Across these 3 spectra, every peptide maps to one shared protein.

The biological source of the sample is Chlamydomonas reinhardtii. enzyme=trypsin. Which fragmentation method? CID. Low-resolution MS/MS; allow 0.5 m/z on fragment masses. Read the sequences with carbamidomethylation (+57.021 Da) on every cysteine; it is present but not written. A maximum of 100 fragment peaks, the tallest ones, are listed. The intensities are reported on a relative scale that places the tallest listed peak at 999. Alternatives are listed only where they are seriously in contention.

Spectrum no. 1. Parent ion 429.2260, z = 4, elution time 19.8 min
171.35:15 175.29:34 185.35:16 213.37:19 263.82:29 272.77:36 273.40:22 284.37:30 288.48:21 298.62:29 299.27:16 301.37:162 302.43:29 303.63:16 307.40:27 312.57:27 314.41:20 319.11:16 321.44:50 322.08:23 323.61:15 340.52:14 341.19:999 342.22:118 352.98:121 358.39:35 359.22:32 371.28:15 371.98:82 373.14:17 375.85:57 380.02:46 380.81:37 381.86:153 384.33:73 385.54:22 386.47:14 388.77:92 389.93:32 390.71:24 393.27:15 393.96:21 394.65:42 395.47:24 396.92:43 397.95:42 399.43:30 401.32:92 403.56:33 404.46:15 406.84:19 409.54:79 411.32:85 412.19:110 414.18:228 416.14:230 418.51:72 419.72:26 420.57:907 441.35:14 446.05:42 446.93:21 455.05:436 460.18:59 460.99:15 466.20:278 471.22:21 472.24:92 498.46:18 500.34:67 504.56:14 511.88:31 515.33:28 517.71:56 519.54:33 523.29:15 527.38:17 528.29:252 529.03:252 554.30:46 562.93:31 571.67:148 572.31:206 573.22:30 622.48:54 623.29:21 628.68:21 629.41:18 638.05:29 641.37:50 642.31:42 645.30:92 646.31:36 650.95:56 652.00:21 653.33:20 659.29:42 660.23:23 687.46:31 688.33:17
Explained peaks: 341.19 = y_3 +HGK, 455.05 = y_8^2, 528.29 = y_9^2 +F, 571.67 = y_10^2 +S, 381.86 = y_10^3, 472.24 = y_13^3 +LGT, 414.18 = b_3 +YHL, 471.22 = b_4 +G, 572.31 = b_5 +T, 659.29 = b_6 +S, 388.77 = y_7-H2O^2, 573.22 = b_5 M+1, 660.23 = b_6 M+1
Possible identities:
* YHLGTSFNRPTVHGK (prob. 99%)

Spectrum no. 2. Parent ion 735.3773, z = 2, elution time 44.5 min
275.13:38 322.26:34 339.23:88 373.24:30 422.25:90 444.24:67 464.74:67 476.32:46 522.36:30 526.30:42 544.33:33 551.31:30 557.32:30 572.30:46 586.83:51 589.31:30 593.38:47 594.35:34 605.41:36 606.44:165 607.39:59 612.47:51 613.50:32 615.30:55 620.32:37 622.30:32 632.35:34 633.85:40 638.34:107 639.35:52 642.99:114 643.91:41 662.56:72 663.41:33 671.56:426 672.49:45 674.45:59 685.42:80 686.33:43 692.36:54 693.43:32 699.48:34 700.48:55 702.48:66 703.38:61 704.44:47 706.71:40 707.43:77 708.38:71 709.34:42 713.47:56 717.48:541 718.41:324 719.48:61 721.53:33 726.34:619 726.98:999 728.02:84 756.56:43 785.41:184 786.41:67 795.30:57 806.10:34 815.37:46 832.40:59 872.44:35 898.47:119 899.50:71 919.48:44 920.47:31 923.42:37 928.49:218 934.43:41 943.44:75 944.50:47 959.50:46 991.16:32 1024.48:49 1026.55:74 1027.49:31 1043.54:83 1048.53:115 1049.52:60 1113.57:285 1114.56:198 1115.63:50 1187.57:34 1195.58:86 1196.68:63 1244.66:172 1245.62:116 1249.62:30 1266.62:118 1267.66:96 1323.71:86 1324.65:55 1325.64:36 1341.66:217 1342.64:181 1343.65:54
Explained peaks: 275.13 = y_3 +AGK, 422.25 = y_4 +F, 551.31 = y_5 +E, 638.34 = y_6 +S, 785.41 = y_7 +F, 898.47 = y_8 +I, 1026.55 = y_9 +Q, 1113.57 = y_10 +S, 1244.66 = y_11 +M, 1341.66 = y_12 +P, 671.56 = y_12^2, 444.24 = b_4, 572.30 = b_5 +Q, 685.42 = b_6 +I, 832.40 = b_7 +F, 919.48 = b_8 +S, 1048.53 = b_9 +E, 1195.58 = b_10 +F, 1266.62 = b_11 +A, 1323.71 = b_12 +G, 620.32 = y_6-H2O, 339.23 = b_3-H2O, 815.37 = b_7-NH3, 1249.62 = b_11-NH3, 544.33 = a_5, 726.34 = precursor-H2O^2, 639.35 = y_6 M+1, 686.33 = b_6 M+1, 786.41 = y_7 M+1, 899.50 = y_8 M+1, 920.47 = b_8 M+1, 1027.49 = y_9 M+1, 1049.52 = b_9 M+1, 1114.56 = y_10 M+1, 1196.68 = b_10 M+1, 1245.62 = y_11 M+1, 1267.66 = b_11 M+1, 1342.64 = y_12 M+1
Possible identities:
* KPMSQIFSEFAGK (prob. 99%)

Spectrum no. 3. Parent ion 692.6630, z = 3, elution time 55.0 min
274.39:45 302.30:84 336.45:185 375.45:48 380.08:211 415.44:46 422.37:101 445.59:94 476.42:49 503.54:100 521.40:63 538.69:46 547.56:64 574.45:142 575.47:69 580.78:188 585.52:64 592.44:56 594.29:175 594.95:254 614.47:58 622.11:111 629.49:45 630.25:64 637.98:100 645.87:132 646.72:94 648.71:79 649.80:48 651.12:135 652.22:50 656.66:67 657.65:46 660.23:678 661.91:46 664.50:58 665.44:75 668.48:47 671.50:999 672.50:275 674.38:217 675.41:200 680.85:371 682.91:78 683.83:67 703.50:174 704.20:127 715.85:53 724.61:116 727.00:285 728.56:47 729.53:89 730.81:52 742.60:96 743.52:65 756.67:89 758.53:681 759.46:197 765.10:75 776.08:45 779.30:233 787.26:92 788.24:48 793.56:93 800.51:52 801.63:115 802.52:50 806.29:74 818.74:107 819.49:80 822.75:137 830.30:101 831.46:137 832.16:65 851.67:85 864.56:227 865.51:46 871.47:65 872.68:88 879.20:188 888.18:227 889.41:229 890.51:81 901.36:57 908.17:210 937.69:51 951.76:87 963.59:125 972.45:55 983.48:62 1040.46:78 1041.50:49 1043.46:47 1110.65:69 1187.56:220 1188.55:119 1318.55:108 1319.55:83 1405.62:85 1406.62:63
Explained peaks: 375.45 = y_3 +LSR, 503.54 = y_4 +Q, 574.45 = y_5 +A, 671.50 = y_6 +P, 336.45 = y_6^2, 758.53 = y_7 +S, 889.41 = y_8 +M, 547.56 = y_10^2 +GF, 831.46 = y_15^2, 888.18 = y_16^2 +L, 302.30 = b_2 +DW, 415.44 = b_3 +L, 983.48 = b_8, 1040.46 = b_9 +G, 1187.56 = b_10 +F, 594.29 = b_10^2, 1318.55 = b_11 +M, 660.23 = b_11^2, 1405.62 = b_12 +S, 703.50 = b_12^2, 851.67 = b_15^2 +PAQ, 908.17 = b_16^2 +L, 951.76 = b_17^2 +S, 871.47 = y_8-H2O, 879.20 = y_16-H2O^2, 651.12 = b_11-H2O^2, 575.47 = y_5 M+1, 672.50 = y_6 M+1, 759.46 = y_7 M+1, 890.51 = y_8 M+1, 1041.50 = b_9 M+1, 1188.55 = b_10 M+1, 1319.55 = b_11 M+1, 1406.62 = b_12 M+1
Possible identities:
* DWLASHWSGFMSPAQLSR (prob. 99%)

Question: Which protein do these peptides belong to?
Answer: 2-oxoglutarate dehydrogenase, mitochondrial (CHLRE_12g537200v5, A0A2K3D581).

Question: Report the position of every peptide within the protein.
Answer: KPMSQIFSEFAGK (318-330), YHLGTSFNRPTVHGK (347-361), DWLASHWSGFMSPAQLSR (579-596).

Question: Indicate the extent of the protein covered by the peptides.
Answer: 46/1042 residues (4%).